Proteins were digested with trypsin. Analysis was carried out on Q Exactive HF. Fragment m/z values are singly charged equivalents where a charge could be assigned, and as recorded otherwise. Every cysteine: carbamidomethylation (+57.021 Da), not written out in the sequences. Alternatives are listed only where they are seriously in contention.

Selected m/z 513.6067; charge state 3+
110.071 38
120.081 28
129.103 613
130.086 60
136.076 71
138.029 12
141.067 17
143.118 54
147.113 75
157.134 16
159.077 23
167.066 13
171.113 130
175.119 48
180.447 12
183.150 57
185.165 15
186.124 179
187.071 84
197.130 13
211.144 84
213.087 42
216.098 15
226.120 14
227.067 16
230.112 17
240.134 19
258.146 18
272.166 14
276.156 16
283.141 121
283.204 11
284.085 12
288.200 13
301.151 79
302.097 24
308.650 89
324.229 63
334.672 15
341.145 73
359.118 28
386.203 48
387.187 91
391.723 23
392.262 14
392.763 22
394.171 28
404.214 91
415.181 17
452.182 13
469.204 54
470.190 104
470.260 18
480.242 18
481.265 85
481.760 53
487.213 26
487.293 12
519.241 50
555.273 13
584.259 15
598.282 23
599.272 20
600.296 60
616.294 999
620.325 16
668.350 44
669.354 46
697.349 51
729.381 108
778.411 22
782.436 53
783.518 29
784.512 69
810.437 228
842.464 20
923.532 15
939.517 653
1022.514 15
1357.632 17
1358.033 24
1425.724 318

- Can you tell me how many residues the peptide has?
  Its length is 14 residues.

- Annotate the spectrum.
  * 147.113 = y1
* 276.156 = y2
* 404.214 = y3
* 519.241 = y4
* 616.294 = y5
* 308.650 = y5 2+
* 729.381 = y6
* 842.464 = y7
* 939.517 = y8
* 470.260 = y8 2+
* 1425.724 = y13
* 171.113 = b2
* 415.181 = b4
* 600.296 = b6
* 697.349 = b7
* 810.437 = b8
* 129.103 = y1-H2O
* 130.086 = y1-NH3
* 258.146 = y2-H2O
* 386.203 = y3-H2O
* 387.187 = y3-NH3
* 598.282 = y5-H2O
* 599.272 = y5-NH3
* 143.118 = a2
* 669.354 = a7
* 159.077 = int GE-CO
* 183.150 = int PI-CO
* 186.124 = int GK
* 187.071 = int GE
* 211.144 = int PI
* 213.087 = int PD
* 301.151 = int DGK
* 302.097 = int GED
* 324.229 = int PII
* 341.145 = int PDQ
* 359.118 = int GEDG
* 470.190 = int PDQE

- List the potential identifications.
  IGEDGKPIIPDQEK, confident, 99%

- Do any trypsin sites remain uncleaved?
  Count: 0.

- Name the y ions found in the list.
  y1, y2, y3, y4, y5, y6, y7, y8 and y13.